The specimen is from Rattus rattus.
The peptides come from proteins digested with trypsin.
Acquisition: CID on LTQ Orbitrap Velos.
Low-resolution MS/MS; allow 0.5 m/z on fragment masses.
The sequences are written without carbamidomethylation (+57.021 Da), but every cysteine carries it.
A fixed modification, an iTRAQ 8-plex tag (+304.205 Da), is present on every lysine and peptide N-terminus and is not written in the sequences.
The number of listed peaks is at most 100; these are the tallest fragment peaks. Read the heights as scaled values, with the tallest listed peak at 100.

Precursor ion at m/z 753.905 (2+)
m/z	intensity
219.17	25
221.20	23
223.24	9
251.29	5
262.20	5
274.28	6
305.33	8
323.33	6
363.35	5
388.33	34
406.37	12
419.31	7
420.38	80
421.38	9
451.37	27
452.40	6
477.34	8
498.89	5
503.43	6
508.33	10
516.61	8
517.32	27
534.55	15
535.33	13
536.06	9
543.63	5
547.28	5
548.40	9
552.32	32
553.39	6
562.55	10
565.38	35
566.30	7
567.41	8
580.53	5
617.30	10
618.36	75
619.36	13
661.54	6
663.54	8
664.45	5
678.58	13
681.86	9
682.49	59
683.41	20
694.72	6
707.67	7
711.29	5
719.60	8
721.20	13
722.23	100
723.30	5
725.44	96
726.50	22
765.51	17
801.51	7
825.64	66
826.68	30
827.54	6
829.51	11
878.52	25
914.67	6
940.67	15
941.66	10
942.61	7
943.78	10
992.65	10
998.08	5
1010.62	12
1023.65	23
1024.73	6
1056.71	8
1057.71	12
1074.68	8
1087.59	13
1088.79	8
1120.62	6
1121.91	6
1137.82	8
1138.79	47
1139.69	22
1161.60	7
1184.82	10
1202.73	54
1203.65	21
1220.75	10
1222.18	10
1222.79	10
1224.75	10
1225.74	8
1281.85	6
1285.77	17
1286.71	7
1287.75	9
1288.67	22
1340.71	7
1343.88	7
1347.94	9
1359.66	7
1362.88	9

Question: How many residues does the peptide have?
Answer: It contains 7 residues.

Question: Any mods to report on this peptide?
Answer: The answer is yes: oxidation on M2.

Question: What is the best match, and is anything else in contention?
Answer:
  DM[Oxidation]DFLNK | 99%

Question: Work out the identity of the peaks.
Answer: 420.38 b1 | 825.64 y4 | 682.49 b3 | 565.38 y2 | 826.68 y4 iso1 | 451.37 y1 | 683.41 b3 iso1 | 940.67 y5 | 678.58 y3 | 1087.59 y6 | 829.51 b4 | 941.66 y5 iso1 | 421.38 b1 iso1 | 548.40 y2-NH3 | 1088.79 y6 iso1 | 1056.71 b6 | 567.41 b2 | 801.51 a4 | 566.30 y2 iso1 | 914.67 a5 | 452.40 y1 iso1 | 661.54 y3-NH3